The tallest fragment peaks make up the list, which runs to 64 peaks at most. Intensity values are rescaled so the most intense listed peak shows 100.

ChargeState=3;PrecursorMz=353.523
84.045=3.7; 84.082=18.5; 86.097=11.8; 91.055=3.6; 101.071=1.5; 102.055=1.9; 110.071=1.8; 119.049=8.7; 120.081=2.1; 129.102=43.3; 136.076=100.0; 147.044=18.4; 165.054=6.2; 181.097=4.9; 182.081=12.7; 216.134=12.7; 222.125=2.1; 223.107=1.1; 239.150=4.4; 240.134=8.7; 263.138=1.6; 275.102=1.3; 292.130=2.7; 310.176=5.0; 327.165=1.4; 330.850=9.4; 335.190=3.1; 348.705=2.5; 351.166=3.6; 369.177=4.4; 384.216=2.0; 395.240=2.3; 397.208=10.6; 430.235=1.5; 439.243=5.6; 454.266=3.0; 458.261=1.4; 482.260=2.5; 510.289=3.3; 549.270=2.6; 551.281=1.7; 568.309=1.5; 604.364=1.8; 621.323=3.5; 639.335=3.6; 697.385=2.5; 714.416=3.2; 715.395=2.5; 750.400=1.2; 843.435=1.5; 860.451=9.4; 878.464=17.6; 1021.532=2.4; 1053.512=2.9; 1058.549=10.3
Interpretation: YQKELSKY, probability 99%
Chemical formula: C49H75N11O15; Calculated mass: 1057.5444 Da; Bonds covered: 6 of 7; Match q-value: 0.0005; Protein match: Syntaxin-binding protein 1 (STXBP1, P61764); Organism: Homo sapiens; Neutral mass: 1057.547 Da; Order not shown by the fragments: Y1-Q2
Marked peaks:
* 84.045 = imm. E-H2O
* 84.082 = imm. K-NH3
* 86.097 = imm. L/I
* 101.071 = imm. Q
* 102.055 = imm. E
* 136.076 = imm. Y
* 182.081 = y1
* 216.134 = int SK
* 275.102 = b2-NH3
* 292.130 = b2
* 310.176 = y2
* 384.216 = y6²⁺
* 397.208 = y3
* 430.235 = b7-H2O²⁺
* 439.243 = b7²⁺
* 458.261 = int KELS
* 510.289 = y4
* 549.270 = b4
* 621.323 = y5-H2O
* 639.335 = y5
* 750.400 = y6-NH3
* 860.451 = b7-NH3
* 878.464 = y7-NH3
* 1058.549 = p

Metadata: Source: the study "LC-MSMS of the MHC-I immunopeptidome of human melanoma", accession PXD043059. Species: Homo sapiens. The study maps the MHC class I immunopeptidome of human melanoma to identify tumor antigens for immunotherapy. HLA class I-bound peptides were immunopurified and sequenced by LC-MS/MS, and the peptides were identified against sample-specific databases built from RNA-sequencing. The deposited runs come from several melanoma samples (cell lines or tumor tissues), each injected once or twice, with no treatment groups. The sample: extract: MHC class I immunoprecipitated peptides. Digestion protocol: none (no protease). Note that the instrument was orbitrap.